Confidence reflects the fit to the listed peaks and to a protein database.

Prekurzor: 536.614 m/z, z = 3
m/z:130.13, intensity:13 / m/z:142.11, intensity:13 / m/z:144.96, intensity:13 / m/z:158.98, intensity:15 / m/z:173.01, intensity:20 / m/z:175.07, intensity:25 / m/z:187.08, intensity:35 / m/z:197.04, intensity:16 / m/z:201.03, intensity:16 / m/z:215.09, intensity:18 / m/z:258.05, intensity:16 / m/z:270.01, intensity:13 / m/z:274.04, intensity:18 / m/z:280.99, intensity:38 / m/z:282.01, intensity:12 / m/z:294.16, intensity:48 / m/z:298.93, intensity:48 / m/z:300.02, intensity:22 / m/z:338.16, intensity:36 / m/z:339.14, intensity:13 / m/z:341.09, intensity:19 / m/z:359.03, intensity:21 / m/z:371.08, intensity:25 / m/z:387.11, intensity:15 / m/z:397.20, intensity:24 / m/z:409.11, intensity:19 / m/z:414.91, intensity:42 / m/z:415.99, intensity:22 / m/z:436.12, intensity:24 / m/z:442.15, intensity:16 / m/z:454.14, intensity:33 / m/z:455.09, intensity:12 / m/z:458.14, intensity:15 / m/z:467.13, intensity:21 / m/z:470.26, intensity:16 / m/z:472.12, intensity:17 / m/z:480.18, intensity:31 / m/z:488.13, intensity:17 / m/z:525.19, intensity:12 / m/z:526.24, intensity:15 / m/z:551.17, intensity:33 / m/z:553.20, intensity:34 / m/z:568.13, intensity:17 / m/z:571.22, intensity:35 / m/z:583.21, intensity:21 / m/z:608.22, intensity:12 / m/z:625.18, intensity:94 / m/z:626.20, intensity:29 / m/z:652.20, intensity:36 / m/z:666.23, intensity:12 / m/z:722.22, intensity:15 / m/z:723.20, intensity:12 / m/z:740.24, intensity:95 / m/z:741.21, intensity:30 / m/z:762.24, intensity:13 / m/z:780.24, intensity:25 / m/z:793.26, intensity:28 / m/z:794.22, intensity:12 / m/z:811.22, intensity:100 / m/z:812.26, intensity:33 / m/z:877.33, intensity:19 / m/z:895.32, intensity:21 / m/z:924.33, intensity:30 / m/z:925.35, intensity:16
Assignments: a2 173.01; y1 175.07; b2 201.03; y2 338.16; a4 387.11; y7-H2O++ or b4-H2O 397.20; y3 467.13; b5 472.12; y4-NH3 551.17; b6-H2O 553.20; y4 568.13; b6 or b12++ 571.22; y5-NH3 608.22; y5 625.18; y5 13C 626.20; y6-H2O 722.22; y6 740.24; y6 13C 741.21; y7 811.22; y7 13C 812.26; y8 924.33; y8 13C 925.35
Top candidate: EALTGVILADGTEYR, probability 0.99
Calculated monoisotopic mass: 1606.8203 Da
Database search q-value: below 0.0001
Source protein: Radical SAM (Tery_4389, Q10WJ6)
Location: 170-184
Measured neutral mass: 1606.820 Da

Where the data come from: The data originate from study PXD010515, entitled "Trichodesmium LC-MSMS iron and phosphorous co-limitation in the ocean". In terms of species, the sample is from Trichodesmium erythraeum IMS101. Recorded for this sample: strain: IMS101. Enzyme: trypsin. Instrument | Orbitrap Fusion. The fragment scans are low resolution (about ±0.5 m/z).